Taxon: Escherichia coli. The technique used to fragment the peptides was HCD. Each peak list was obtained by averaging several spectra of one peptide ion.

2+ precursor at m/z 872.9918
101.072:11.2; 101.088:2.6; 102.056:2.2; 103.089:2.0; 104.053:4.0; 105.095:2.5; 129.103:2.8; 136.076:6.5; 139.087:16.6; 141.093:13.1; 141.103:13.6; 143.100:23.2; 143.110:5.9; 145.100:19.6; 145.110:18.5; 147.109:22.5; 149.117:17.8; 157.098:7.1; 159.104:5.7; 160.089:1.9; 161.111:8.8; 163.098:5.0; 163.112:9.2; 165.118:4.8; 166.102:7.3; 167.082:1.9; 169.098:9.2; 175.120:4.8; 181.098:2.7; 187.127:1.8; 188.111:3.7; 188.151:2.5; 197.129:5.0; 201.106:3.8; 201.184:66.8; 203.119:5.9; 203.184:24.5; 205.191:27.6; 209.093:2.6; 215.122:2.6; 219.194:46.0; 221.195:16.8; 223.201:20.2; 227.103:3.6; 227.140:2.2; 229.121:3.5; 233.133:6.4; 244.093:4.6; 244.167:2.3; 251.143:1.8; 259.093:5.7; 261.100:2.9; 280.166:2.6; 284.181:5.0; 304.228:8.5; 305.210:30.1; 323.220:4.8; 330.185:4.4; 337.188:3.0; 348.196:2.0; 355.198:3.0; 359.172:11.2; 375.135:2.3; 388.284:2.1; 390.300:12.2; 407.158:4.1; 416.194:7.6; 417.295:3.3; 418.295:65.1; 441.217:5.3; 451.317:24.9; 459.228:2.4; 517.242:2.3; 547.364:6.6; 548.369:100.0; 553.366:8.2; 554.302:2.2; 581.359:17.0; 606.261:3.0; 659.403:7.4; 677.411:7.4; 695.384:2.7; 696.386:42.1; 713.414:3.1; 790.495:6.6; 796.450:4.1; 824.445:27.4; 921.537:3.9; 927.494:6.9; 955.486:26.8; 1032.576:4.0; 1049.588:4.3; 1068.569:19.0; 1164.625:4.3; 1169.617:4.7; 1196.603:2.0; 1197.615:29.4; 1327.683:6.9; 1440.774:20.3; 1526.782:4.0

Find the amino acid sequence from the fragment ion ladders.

Precursor m/z 872.9918 at 2+ works out to 1743.969 Da neutral mass.

From a start of water plus a proton (19.018), the y ions read from the C-terminal end:
y1 451.317: +432.299 = K(+304.21)
y2 548.369: +97.052 = P
y3 677.411: +129.042 = E
y4 790.495: +113.084 = L/I
y5 921.537: +131.042 = M
y6 1049.588: +128.051 = Q
y7 1164.625: +115.037 = D
y8 1327.683: +163.058 = Y
Whole peptide (MH+) minus the last y ion: 417.29 = L/I with the terminal +304.21

b series (read from the N-terminus; start 1.007, a proton):
b1 418.295: +417.288 = L/I with the terminal +304.21
b2 581.359: +163.064 = Y
b3 696.386: +115.027 = D
b4 824.445: +128.059 = Q
b5 955.486: +131.041 = M
b6 1068.569: +113.083 = L/I
b7 1197.615: +129.046 = E
Remainder from the last b ion to MH+ minus water: 529.35 = a gap consistent with K(+304.21) + P

This spectrum was matched to [iTRAQ8plex]-LYDQMLEPK[iTRAQ8plex], which has a computed mass of 1743.969 Da. The masses do not tell L from I, so that choice is not read from the ladders.

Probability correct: 0.99
Fragment annotation:
  101.072 Imm-Q
  102.056 Imm-E
  104.053 Imm-M
  136.076 Imm-Y
  305.210 cleaved tag
  375.135 int(DQM)
  390.300 a1
  407.158 int(YDQ)
  418.295 b1
  451.317 y1
  548.369 y2
  553.366 a2
  581.359 b2
  659.403 y3-H2O
  677.411 y3
  696.386 b3
  790.495 y4
  796.450 a4
  824.445 b4
  921.537 y5
  927.494 a5
  955.486 b5
  1032.576 y6-NH3
  1049.588 y6
  1068.569 b6
  1164.625 y7
  1169.617 a7
  1197.615 b7
  1327.683 y8